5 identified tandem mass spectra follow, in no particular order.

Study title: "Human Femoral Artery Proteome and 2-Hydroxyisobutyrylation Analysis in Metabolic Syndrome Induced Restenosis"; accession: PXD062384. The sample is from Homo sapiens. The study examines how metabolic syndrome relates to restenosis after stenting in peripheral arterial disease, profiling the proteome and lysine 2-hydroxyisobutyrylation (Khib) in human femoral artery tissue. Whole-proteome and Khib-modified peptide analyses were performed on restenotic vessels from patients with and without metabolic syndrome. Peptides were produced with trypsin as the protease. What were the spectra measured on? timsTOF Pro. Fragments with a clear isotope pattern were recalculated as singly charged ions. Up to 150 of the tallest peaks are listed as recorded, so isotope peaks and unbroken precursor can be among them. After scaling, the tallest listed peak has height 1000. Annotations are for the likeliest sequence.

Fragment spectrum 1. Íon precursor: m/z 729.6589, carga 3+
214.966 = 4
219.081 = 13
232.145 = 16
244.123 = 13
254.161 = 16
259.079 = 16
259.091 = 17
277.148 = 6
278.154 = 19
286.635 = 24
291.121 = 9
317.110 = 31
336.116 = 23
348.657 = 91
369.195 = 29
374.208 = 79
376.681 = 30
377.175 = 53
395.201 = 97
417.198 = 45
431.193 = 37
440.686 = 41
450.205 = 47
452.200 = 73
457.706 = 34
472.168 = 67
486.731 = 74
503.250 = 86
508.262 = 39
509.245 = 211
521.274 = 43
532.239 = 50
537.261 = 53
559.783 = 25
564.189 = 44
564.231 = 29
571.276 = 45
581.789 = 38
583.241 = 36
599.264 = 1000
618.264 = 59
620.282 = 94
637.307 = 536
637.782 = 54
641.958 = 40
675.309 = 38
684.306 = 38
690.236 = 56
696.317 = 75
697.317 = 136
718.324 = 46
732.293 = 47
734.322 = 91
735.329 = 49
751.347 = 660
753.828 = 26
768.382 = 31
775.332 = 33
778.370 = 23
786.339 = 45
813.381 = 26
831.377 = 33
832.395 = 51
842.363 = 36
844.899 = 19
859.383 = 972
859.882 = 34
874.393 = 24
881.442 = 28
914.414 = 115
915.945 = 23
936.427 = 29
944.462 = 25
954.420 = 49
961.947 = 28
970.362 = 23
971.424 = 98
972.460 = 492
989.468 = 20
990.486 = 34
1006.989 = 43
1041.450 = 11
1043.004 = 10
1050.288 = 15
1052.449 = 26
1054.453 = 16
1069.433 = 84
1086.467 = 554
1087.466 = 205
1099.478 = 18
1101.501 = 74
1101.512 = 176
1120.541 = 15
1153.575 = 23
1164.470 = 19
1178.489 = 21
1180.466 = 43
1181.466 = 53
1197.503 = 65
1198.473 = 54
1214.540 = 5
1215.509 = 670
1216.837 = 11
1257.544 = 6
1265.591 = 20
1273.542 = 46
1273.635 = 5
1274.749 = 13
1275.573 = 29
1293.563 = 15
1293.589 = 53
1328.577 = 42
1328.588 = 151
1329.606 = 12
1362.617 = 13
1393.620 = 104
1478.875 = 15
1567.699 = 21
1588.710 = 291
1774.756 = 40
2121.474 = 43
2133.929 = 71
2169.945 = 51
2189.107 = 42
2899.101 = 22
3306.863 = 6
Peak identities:
* 232.145 = y2 +GR
* 395.201 = y3 +Y
* 509.245 = y4 +N
* 637.307 = y5 +Q
* 751.347 = y6 +N
* 914.414 = y7 +Y
* 457.706 = y7(2+)
* 971.424 = y8 +G
* 1086.467 = y9 +N(deam)
* 1215.509 = y10 +E
* 1328.588 = y11 +L
* 1588.710 = y13 +PY
* 452.200 = b3 +KC(cam)Y
* 599.264 = b4 +F
* 696.317 = b5 +P
* 348.657 = b5(2+)
* 859.383 = b6 +Y
* 972.460 = b7 +L
* 486.731 = b7(2+)
* 1101.512 = b8 +E
* 1273.542 = b10 +N(deam)G
* 620.282 = y5-NH3
* 734.322 = y6-NH3
* 954.420 = y8-NH3
* 1069.433 = y9-NH3
* 1197.503 = y10-H2O
* 1198.473 = y10-NH3
* 786.339 = y13-NH3(2+)
* 842.363 = b6-NH3
* 1774.756 = b14-H2O
* 336.116 = int. N(deam)GY
* 374.208 = int. PYL
* 503.250 = int. PYLE
* 521.274 = int. FPYL
* 735.329 = y6-NH3 isotope
* 1087.466 = y9 isotope
Candidate sequences:
#1 KC(cam)YFPYLEN(deam)GYNQNYGR: high, 99%
Monoisotopic mass: 2185.9527 Da

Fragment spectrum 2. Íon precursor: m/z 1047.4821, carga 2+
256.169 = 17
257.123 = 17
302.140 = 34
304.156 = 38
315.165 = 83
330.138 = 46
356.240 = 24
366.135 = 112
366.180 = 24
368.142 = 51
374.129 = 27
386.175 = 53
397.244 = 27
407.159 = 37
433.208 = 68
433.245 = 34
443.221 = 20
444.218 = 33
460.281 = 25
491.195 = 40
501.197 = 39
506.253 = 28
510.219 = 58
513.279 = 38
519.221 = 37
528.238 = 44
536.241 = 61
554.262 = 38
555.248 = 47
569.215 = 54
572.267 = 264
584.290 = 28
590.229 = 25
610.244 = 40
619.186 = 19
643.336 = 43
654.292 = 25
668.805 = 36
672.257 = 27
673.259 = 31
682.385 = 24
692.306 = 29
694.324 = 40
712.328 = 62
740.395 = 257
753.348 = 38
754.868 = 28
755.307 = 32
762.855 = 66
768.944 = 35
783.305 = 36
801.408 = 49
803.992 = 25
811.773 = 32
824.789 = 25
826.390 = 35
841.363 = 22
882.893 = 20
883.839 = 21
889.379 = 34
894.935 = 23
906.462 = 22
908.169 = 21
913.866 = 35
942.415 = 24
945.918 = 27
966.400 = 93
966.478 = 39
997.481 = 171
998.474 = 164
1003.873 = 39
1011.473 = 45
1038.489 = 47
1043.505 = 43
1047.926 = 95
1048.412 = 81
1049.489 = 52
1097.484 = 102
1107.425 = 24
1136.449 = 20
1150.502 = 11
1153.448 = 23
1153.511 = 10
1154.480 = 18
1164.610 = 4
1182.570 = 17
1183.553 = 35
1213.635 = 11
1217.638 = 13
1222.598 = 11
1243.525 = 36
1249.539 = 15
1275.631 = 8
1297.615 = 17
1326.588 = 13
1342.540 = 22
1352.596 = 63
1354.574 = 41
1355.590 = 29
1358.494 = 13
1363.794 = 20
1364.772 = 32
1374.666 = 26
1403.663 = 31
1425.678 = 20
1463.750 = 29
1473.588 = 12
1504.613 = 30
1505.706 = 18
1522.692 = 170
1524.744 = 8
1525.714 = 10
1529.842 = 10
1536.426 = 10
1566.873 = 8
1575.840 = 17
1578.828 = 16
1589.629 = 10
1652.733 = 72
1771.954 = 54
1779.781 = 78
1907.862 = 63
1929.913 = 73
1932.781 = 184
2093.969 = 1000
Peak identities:
* 304.156 = y2 +ER
* 433.208 = y3 +E
* 643.336 = y5 +PL
* 740.395 = y6 +P
* 997.481 = y8 +PC(cam)
* 1182.570 = y11 +GGA
* 1522.692 = y14 +PQN(deam)
* 1779.781 = y16 +QE
* 1907.862 = y17 +Q
* 315.165 = b3 +SVQ
* 443.221 = b4 +Q
* 572.267 = b5 +E
* 1097.484 = b11
* 1354.574 = b13 +PC(cam)
* 753.348 = y14-NH3(2+)
* 945.918 = y17-NH3(2+)
* 554.262 = b5-H2O
* 555.248 = b5-NH3
* 1038.489 = precursor-H2O(2+)
* 694.324 = int. PC(cam)PPLE
Candidate sequences:
#1 SVQQEPQN(deam)GGAPC(cam)PPLEER: fairly high, 85%
#2 SVQQEPQ(deam)NGGAPC(cam)PPLEER: very low, 10%
Monoisotopic mass: 2092.9484 Da
Source protein: Somatomedin-B and thrombospondin type-1 domain-containing protein (SBSPON, Q8IVN8)
Protein's organism: Homo sapiens

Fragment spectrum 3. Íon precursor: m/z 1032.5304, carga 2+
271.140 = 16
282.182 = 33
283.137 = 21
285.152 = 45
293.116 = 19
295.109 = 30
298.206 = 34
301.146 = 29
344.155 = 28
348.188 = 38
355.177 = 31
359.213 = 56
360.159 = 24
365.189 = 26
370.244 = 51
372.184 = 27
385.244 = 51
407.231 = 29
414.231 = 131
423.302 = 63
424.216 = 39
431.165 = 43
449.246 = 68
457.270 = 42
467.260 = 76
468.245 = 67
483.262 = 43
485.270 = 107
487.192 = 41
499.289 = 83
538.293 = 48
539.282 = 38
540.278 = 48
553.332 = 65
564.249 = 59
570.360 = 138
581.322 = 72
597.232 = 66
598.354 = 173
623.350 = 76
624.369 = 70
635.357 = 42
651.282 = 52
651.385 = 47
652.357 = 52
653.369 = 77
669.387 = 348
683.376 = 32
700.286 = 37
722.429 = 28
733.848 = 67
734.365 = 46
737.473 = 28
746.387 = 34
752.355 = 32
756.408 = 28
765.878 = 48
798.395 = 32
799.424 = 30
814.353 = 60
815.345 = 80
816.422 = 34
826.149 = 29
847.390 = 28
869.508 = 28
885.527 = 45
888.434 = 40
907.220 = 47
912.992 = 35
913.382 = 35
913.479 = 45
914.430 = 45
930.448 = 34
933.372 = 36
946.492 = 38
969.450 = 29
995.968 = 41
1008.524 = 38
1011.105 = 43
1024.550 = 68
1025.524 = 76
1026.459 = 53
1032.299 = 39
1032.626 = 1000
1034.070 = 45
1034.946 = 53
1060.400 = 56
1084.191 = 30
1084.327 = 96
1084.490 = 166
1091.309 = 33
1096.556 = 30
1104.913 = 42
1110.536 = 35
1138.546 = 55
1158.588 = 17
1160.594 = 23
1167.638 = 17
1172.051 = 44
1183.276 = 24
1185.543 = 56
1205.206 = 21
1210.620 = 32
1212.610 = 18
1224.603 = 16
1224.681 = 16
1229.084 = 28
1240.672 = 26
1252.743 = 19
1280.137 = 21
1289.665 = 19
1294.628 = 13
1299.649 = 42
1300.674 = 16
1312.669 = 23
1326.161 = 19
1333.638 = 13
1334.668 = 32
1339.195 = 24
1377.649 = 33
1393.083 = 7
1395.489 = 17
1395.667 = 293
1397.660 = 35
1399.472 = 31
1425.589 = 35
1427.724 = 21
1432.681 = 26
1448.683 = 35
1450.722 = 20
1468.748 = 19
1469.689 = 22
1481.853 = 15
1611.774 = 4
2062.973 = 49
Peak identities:
* 360.159 = y3 +GFH
* 564.249 = y5 +GF
* 651.282 = y6 +S
* 814.353 = y7 +Y
* 1084.490 = y10 +GNV
* 1185.543 = y11 +T
* 1395.667 = y13 +PL
* 733.848 = y14(2+) +A
* 385.244 = b4
* 499.289 = b5 +N
* 598.354 = b6 +V
* 669.387 = b7 +A
* 1377.649 = y13-H2O
* 1448.683 = y14-H2O
* 581.322 = b6-NH3
* 651.385 = b7-H2O
* 652.357 = b7-NH3
* 570.360 = a6
* 271.140 = int. GNV
* 282.182 = int. APL
* 414.231 = int. LSNV
Candidate sequences:
#1 LALSNVAPLTGNVYSGFGFH: fairly high, 90%
Monoisotopic mass: 2063.0476 Da
Source protein: Laminin subunit alpha-5 (LAMA5, O15230)
Protein's organism: Homo sapiens
Cleavage: one end was not made by the enzyme

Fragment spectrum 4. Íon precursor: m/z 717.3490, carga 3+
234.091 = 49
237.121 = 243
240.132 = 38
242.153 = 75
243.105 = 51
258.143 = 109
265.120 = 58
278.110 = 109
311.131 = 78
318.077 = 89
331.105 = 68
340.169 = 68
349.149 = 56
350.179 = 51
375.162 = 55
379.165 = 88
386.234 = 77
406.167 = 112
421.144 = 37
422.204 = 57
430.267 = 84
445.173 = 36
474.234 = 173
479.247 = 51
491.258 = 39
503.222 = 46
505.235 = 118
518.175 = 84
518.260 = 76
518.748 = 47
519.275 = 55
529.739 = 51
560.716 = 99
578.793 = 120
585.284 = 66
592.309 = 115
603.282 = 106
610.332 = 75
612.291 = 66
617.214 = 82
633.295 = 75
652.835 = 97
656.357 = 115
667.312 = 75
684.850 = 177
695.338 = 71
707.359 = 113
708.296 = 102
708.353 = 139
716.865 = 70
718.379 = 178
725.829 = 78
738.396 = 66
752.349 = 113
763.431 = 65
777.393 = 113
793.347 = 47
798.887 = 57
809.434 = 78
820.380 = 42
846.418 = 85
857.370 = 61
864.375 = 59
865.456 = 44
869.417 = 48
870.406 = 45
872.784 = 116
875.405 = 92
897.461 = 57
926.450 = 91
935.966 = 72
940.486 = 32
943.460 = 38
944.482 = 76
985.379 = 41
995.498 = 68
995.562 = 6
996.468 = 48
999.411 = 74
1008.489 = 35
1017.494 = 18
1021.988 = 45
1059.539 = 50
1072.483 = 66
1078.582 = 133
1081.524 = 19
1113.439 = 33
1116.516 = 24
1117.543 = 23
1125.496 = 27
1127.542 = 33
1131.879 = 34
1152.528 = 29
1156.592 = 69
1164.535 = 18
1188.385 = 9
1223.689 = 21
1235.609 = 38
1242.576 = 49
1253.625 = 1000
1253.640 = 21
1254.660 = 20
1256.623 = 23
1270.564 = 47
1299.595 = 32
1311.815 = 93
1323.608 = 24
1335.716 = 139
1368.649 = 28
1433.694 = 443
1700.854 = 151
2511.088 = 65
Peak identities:
* 386.234 = y4
* 610.332 = y6 +SH
* 738.396 = y7 +Q
* 809.434 = y8 +A
* 1059.539 = y10 +YS
* 1156.592 = y11 +P
* 578.793 = y11(2+)
* 1253.625 = y12 +P
* 1700.854 = y16
* 943.460 = y18(2+) +NA
* 265.120 = b2 +TY
* 379.165 = b3 +N
* 592.309 = y6-H2O
* 1235.609 = y12-H2O
* 603.282 = b6-NH3
* 1323.608 = b12-H2O
* 237.121 = a2
* 242.153 = int. AGL
Candidate sequences:
#1 TYNAGLYNPPYSAQSHPAAK: high, 99%
Monoisotopic mass: 2149.0229 Da
Source protein: Sorbin and SH3 domain-containing protein 2 (SORBS2, O94875)
Protein's organism: Homo sapiens
Cleavage: one end was not made by the enzyme

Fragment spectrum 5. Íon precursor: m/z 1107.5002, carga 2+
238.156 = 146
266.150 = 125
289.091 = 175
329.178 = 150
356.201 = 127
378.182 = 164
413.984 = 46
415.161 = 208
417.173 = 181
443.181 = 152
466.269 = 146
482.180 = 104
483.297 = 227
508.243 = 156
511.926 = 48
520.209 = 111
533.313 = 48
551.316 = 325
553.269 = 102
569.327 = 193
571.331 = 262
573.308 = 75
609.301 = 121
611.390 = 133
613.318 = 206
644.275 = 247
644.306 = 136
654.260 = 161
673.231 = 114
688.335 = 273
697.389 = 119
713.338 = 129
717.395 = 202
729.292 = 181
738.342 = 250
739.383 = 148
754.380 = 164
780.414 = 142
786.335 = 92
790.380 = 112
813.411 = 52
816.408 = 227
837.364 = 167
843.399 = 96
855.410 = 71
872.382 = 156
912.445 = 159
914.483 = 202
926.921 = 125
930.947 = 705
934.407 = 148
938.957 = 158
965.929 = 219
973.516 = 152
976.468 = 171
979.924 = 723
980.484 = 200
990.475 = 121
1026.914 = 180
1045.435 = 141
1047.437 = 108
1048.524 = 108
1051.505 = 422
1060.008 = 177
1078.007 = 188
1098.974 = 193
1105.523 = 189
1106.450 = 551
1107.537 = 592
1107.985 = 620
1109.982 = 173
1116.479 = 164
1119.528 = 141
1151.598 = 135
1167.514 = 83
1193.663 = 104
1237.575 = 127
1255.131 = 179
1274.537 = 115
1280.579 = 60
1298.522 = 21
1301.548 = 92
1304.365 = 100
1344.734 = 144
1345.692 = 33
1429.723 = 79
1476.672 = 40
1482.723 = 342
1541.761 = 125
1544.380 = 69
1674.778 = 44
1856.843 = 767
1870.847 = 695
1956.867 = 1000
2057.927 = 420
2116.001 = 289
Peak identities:
* 378.182 = y3 +C(cam)AK
* 673.231 = y5 +S(ph)Q
* 786.335 = y6 +L
* 1045.435 = y8 +MQ
* 1116.479 = y9 +A
* 1274.537 = y11 +AS
* 1956.867 = y17
* 569.327 = b6
* 697.389 = b7 +Q
* 1541.761 = b15
* 688.335 = y6-H3PO4
* 816.408 = y7-H3PO4
* 1105.523 = y10-H3PO4
* 553.269 = y10-H3PO4(2+)
* 551.316 = b6-H2O
* 1098.974 = precursor-NH3(2+)
Candidate sequences:
#1 ASVPTIQDQASAMQLS(ph)QC(cam)AK: fairly high, 95%
Monoisotopic mass: 2212.9858 Da
Source protein: Talin-1 (TLN1, Q9Y490)
Protein's organism: Homo sapiens